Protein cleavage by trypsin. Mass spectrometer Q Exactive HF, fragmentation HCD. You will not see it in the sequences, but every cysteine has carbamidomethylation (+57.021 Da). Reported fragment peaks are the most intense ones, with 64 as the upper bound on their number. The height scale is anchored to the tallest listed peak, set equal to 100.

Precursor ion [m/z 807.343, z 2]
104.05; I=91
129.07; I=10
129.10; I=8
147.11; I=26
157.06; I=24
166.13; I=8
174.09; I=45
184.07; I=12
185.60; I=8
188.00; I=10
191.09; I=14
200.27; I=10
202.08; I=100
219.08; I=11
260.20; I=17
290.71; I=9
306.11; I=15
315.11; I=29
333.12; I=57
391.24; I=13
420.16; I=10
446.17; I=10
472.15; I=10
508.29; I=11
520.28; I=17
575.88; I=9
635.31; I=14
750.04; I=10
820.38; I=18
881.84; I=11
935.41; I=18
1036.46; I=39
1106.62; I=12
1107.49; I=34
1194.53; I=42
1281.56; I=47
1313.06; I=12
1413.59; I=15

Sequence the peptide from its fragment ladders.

The 2+ precursor at m/z 807.343 corresponds to a neutral mass of 1612.671 Da.

y series (read from the C-terminus; start 19.018, water plus a proton):
y1 147.11: +128.09 = K
y2 260.20: +113.09 = L/I
y3 391.24: +131.04 = M
y4 520.28: +129.04 = E
y5 635.31: +115.03 = D
y7 820.38: +185.07 = a gap consistent with A + N, or G + Q
y8 935.41: +115.03 = D
y9 1036.46: +101.05 = T
y10 1107.49: +71.03 = A
y11 1194.53: +87.04 = S
y12 1281.56: +87.03 = S
Intact peptide (MH+) less the final y ion: 332.12 = an unread stretch

The b ions, taken from the N-terminus, build up from a proton (1.007):
b2 202.08: +201.07 = a gap consistent with N + S
b3 333.12: +131.04 = M
b4 420.16: +87.04 = S

So far the sequence reads [gap 201.07]MSSATD[gap 185.07]DEMLK, with masses in place of the unread parts. L = Leu or Ile.

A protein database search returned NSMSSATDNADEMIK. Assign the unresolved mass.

NS weighs 201.075, for the gap of 201.07.
NA weighs 185.080, for the gap of 185.07.
Its calculated mass is 1612.671 Da, and the precursor gives 1612.671.

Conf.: 99%
Peaks accounted for: 147.11 y1 +K | 260.20 y2 +I | 391.24 y3 +M | 520.28 y4 +E | 635.31 y5 +D | 820.38 y7 +NA | 935.41 y8 +D | 1036.46 y9 +T | 1107.49 y10 +A | 1194.53 y11 +S | 1281.56 y12 +S | 202.08 b2 +NS | 333.12 b3 +M | 420.16 b4 +S | 129.10 y1-H2O | 184.07 b2-H2O | 315.11 b3-H2O | 174.09 a2 | 191.09 int(SM-CO) | 219.08 int(SM) | 104.05 imm(M)